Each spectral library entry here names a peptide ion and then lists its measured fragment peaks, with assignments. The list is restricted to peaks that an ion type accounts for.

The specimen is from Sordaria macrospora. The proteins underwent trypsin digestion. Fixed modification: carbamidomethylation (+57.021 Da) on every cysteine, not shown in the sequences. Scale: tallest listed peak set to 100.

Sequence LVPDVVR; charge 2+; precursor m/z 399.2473
m/z = 70.066 | h = 44 | ion = P immonium
m/z = 72.081 | h = 26 | ion = V immonium
m/z = 86.097 | h = 51 | ion = L/I immonium
m/z = 175.118 | h = 14 | ion = y1
m/z = 185.092 | h = 8 | ion = internal PD-CO
m/z = 185.164 | h = 100 | ion = a2
m/z = 213.087 | h = 11 | ion = internal PD
m/z = 213.159 | h = 23 | ion = b2
m/z = 257.161 | h = 2 | ion = y2-NH3
m/z = 274.186 | h = 4 | ion = y2
m/z = 284.163 | h = 1 | ion = y5-H2O++
m/z = 293.170 | h = 95 | ion = y5++
m/z = 312.153 | h = 7 | ion = internal VPD
m/z = 373.255 | h = 45 | ion = y3
m/z = 411.224 | h = 2 | ion = internal VPDV
m/z = 488.282 | h = 47 | ion = y4
m/z = 568.311 | h = 2 | ion = y5-NH3
m/z = 585.335 | h = 97 | ion = y5
How sure: secure

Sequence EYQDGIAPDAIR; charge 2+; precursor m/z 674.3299
m/z = 136.075 | h = 9 | ion = Y immonium
m/z = 157.133 | h = 14 | ion = internal IA-CO
m/z = 175.119 | h = 11 | ion = y1
m/z = 185.128 | h = 5 | ion = internal IA
m/z = 244.092 | h = 7 | ion = internal QD
m/z = 265.118 | h = 21 | ion = a2
m/z = 275.102 | h = 17 | ion = b2-H2O
m/z = 288.202 | h = 2 | ion = y2
m/z = 292.129 | h = 7 | ion = internal YQ
m/z = 293.112 | h = 4 | ion = b2
m/z = 301.113 | h = 8 | ion = internal QDG
m/z = 359.239 | h = 19 | ion = y3
m/z = 403.161 | h = 21 | ion = b3-H2O
m/z = 407.157 | h = 1 | ion = internal YQD
m/z = 457.239 | h = 2 | ion = y4-NH3
m/z = 474.268 | h = 3 | ion = y4
m/z = 518.188 | h = 7 | ion = b4-H2O
m/z = 519.271 | h = 12 | ion = y10-H2O++
m/z = 554.292 | h = 4 | ion = y5-NH3
m/z = 571.319 | h = 60 | ion = y5
m/z = 575.209 | h = 14 | ion = b5-H2O
m/z = 593.220 | h = 1 | ion = b5
m/z = 642.356 | h = 100 | ion = y6
m/z = 755.440 | h = 17 | ion = y7
m/z = 812.461 | h = 50 | ion = y8
m/z = 909.475 | h = 2 | ion = y9-H2O
m/z = 927.488 | h = 56 | ion = y9
m/z = 1037.539 | h = 3 | ion = y10-H2O
m/z = 1038.518 | h = 10 | ion = y10-NH3
m/z = 1055.548 | h = 13 | ion = y10
How sure: secure

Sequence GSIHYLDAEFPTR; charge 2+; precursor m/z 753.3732
m/z = 120.081 | h = 2 | ion = F immonium
m/z = 136.075 | h = 2 | ion = Y immonium
m/z = 173.128 | h = 3 | ion = internal SI-CO
m/z = 175.119 | h = 6 | ion = y1
m/z = 201.124 | h = 5 | ion = internal SI
m/z = 223.155 | h = 2 | ion = internal IH-CO
m/z = 240.135 | h = 3 | ion = b3-H2O
m/z = 251.149 | h = 4 | ion = internal IH
m/z = 273.134 | h = 10 | ion = internal HY-CO
m/z = 301.129 | h = 14 | ion = internal HY
m/z = 356.193 | h = 9 | ion = y3-NH3
m/z = 367.208 | h = 22 | ion = a4
m/z = 373.220 | h = 10 | ion = y3
m/z = 377.193 | h = 4 | ion = b4-H2O
m/z = 395.203 | h = 31 | ion = b4
m/z = 414.213 | h = 3 | ion = internal IHY
m/z = 503.260 | h = 2 | ion = y4-NH3
m/z = 520.288 | h = 21 | ion = y4
m/z = 529.240 | h = 3 | ion = internal HYLD
m/z = 530.273 | h = 13 | ion = a5
m/z = 540.255 | h = 4 | ion = b5-H2O
m/z = 558.266 | h = 19 | ion = b5
m/z = 624.804 | h = 19 | ion = y10++
m/z = 643.354 | h = 2 | ion = a6
m/z = 649.325 | h = 4 | ion = y5
m/z = 671.346 | h = 5 | ion = b6
m/z = 720.366 | h = 34 | ion = y6
m/z = 786.372 | h = 6 | ion = b7
m/z = 835.396 | h = 34 | ion = y7
m/z = 857.411 | h = 3 | ion = b8
m/z = 948.480 | h = 74 | ion = y8
m/z = 1093.528 | h = 1 | ion = y9-H2O
m/z = 1111.541 | h = 100 | ion = y9
m/z = 1133.530 | h = 2 | ion = b10
m/z = 1248.600 | h = 16 | ion = y10
How sure: secure

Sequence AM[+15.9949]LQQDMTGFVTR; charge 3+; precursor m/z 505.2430
m/z = 120.081 | h = 54 | ion = F immonium
m/z = 155.082 | h = 8 | ion = b2-CH4SO
m/z = 158.093 | h = 8 | ion = y1-NH3
m/z = 159.077 | h = 10 | ion = internal TG
m/z = 173.129 | h = 7 | ion = internal VT-CO
m/z = 175.119 | h = 40 | ion = y1
m/z = 201.123 | h = 9 | ion = internal VT
m/z = 219.080 | h = 30 | ion = b2
m/z = 233.129 | h = 14 | ion = internal M[+15.9949]L-CO
m/z = 242.150 | h = 15 | ion = internal LQ
m/z = 244.094 | h = 7 | ion = internal QD
m/z = 259.140 | h = 10 | ion = y2-NH3
m/z = 261.124 | h = 12 | ion = internal M[+15.9949]L
m/z = 276.166 | h = 23 | ion = y2
m/z = 332.164 | h = 10 | ion = b3
m/z = 375.234 | h = 47 | ion = y3
m/z = 460.222 | h = 13 | ion = b4
m/z = 485.235 | h = 14 | ion = internal LQQD
m/z = 522.303 | h = 67 | ion = y4
m/z = 579.325 | h = 100 | ion = y5
m/z = 680.372 | h = 90 | ion = y6
m/z = 703.307 | h = 32 | ion = b6
m/z = 811.410 | h = 12 | ion = y7
How sure: secure

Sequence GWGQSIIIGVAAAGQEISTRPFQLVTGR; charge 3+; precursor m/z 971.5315
m/z = 216.113 | h = 3 | ion = a2
m/z = 244.107 | h = 8 | ion = b2
m/z = 273.119 | h = 1 | ion = internal GQS
m/z = 301.128 | h = 1 | ion = b3
m/z = 372.166 | h = 1 | ion = internal WGQ
m/z = 429.187 | h = 2 | ion = b4
m/z = 516.221 | h = 1 | ion = b5
m/z = 601.307 | h = 1 | ion = a6
m/z = 611.292 | h = 2 | ion = b6-H2O
m/z = 612.283 | h = 1 | ion = b6-NH3
m/z = 629.304 | h = 2 | ion = b6
m/z = 714.390 | h = 1 | ion = a7
m/z = 724.380 | h = 2 | ion = b7-H2O
m/z = 725.373 | h = 2 | ion = b7-NH3
m/z = 742.388 | h = 2 | ion = b7
m/z = 837.462 | h = 1 | ion = b8-H2O
m/z = 855.468 | h = 1 | ion = b8
m/z = 917.518 | h = 3 | ion = y8
m/z = 1134.143 | h = 1 | ion = y22-NH3++
m/z = 1142.656 | h = 17 | ion = y22++
m/z = 1242.713 | h = 5 | ion = y24++
m/z = 1243.684 | h = 5 | ion = y11-H2O
m/z = 1244.659 | h = 2 | ion = y11-NH3
m/z = 1335.248 | h = 1 | ion = y26++
m/z = 1374.790 | h = 2 | ion = y12
m/z = 1688.899 | h = 6 | ion = y15
m/z = 1759.945 | h = 6 | ion = y16
m/z = 1830.978 | h = 13 | ion = y17
m/z = 1902.010 | h = 27 | ion = y18
m/z = 2001.081 | h = 15 | ion = y19
m/z = 2040.090 | h = 2 | ion = y20-H2O
m/z = 2058.103 | h = 100 | ion = y20
m/z = 2153.176 | h = 2 | ion = y21-H2O
m/z = 2171.190 | h = 81 | ion = y21
m/z = 2466.376 | h = 2 | ion = y24-H2O
How sure: secure